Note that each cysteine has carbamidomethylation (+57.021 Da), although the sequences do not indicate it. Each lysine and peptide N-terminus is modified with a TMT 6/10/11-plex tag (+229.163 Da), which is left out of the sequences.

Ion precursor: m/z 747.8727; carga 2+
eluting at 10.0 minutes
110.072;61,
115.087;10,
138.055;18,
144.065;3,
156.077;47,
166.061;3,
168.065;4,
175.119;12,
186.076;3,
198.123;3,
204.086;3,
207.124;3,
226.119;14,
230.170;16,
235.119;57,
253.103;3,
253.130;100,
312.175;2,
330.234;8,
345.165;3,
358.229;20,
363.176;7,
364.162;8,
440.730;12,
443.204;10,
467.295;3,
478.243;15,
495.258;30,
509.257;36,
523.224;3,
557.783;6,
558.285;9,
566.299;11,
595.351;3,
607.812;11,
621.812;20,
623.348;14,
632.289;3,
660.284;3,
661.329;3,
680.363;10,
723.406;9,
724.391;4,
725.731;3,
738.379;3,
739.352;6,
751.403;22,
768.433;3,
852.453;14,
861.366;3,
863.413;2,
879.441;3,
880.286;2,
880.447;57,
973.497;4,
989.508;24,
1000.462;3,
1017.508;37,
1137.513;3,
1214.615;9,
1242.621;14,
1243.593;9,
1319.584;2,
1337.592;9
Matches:
* QHQGAEHPQPH - almost certain, 99%
Mods: only the fixed ones
Formula: C61[13C]4H96N21[15N]O19
Error: -1.2 ppm
Share of listed intensity explained: 77%
Bonds covered: 10 of 10
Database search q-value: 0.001
From protein: Laminin subunit alpha-5 (LAMA5, O15230)
Taxon: Homo sapiens
Observed mass: 1493.731 Da
Order not shown by the fragments: none
Peak labels: 253.130 = y2; 110.072 = immonium H; 235.119 = y2-H2O; 880.447 = b6; 156.077 = y1; 1017.508 = b7; 509.257 = b7++; 989.508 = a7; 751.403 = b5; 358.229 = b1; 621.812 = b9++; 230.170 = intact tag; 478.243 = y4; 623.348 = b3; 226.119 = int(PQ); 852.453 = a6; 1242.621 = b9; 440.730 = b6++; 680.363 = b4; 723.406 = a5; 558.285 = b8++ isotope; 330.234 = a1; 364.162 = y3-NH3; 363.176 = y3-H2O; 557.783 = b8++; 739.352 = prec-NH3++; 1137.513 = y10; 467.295 = a2; 661.329 = b10-H2O++; 595.351 = a3; 1000.462 = y9; 198.123 = int(PQ-CO); 863.413 = b6-NH3

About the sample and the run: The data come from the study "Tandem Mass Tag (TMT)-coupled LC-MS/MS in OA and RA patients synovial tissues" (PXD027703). organism=Homo sapiens. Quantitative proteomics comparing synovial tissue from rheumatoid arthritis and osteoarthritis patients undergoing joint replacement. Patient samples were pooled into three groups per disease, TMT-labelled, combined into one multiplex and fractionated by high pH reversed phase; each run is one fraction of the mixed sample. Conditions of this sample: run type: fraction series; material: synovial tissue; mixed groups: rheumatoid arthritis pools and osteoarthritis pools; extract: high pH reversed-phase peptide fraction. enzyme=trypsin. Spectra were acquired by HCD fragmentation; the instrument was Q Exactive.